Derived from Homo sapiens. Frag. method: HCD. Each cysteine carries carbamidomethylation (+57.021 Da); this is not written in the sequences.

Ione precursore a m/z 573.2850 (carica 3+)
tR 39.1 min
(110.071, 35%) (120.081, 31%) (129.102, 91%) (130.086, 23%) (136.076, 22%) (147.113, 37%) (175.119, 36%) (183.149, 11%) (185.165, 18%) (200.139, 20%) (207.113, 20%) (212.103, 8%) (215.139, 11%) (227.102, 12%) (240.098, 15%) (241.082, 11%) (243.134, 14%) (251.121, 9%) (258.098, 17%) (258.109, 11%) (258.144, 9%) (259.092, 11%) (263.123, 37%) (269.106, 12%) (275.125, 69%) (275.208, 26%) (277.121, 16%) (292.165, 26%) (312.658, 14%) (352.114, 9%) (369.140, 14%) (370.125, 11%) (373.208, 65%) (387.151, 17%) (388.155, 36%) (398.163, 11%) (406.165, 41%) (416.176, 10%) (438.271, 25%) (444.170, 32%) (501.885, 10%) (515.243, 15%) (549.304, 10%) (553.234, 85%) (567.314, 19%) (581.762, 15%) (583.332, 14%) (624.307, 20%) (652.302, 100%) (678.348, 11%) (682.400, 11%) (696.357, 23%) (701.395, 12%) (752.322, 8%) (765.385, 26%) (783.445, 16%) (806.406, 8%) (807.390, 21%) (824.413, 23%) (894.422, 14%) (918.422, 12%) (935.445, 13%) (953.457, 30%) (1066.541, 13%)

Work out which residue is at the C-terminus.
Lysine (K)

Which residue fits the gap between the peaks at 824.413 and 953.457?
The residue matching the gap of 129.044 is glutamate (E), residue mass 129.043.

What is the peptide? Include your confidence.
#1 HHMFVLEQEEYKK: 0.99

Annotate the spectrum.
147.113 = y1+, 275.208 = y2+, 438.271 = y3+, 567.314 = y4+, 696.357 = y5+, 824.413 = y6+, 953.457 = y7+, 1066.541 = y8+, 275.125 = b2+, 406.165 = b3+, 553.234 = b4+, 277.121 = b4++, 652.302 = b5+, 765.385 = b6+, 894.422 = b7+, 129.102 = y1-H2O+, 130.086 = y1-NH3+, 549.304 = y4-H2O+, 678.348 = y5-H2O+, 806.406 = y6-H2O+, 807.390 = y6-NH3+, 935.445 = y7-H2O+, 388.155 = b3-H2O+, 624.307 = a5+, 215.139 = internal LE-CO, 240.098 = internal EQ-H2O, 241.082 = internal EE-H2O, 243.134 = internal LE, 258.109 = internal EQ, 259.092 = internal EE, 269.106 = internal HM, 292.165 = internal YK, 369.140 = internal EQE-H2O, 387.151 = internal EQE, 416.176 = internal HMF, 515.243 = internal HMFV, 110.071 = imm(H), 120.081 = imm(F), 136.076 = imm(Y)

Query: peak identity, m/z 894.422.
The peak at m/z 894.422 belongs to b7+, i.e. the first 7 residues (HHMFVLE), charge 1+.

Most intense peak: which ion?
The peak at m/z 652.302 is assigned to b5+, which represents the first 5 residues (HHMFV), charge 1+.

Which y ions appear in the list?
y1, y2, y3, y4, y5, y6, y7 and y8.